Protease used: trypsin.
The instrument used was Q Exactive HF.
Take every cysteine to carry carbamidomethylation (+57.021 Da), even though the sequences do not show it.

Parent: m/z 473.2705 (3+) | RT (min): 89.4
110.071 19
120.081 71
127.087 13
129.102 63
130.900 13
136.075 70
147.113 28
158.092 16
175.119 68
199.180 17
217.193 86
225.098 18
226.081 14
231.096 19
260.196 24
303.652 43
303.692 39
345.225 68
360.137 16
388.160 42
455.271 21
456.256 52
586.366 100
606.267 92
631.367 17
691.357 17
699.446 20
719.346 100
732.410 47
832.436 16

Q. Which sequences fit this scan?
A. SHYFALLLQGLR 99%

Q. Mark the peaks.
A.
175.119: y1
345.225: y3
586.366: y5
699.446: y6
225.098: b2
388.160: b3
606.267: b5
719.346: b6
832.436: b7
158.092: y1-NH3
455.271: y4-H2O
456.256: y4-NH3
691.357: a6
110.071: imm H
120.081: imm F
136.075: imm Y

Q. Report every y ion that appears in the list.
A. y1, y3, y5 and y6.

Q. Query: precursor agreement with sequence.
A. The m/z should be 473.2699 in theory, so the error is +1.3 ppm.

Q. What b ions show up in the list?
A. b2, b3, b5, b6 and b7.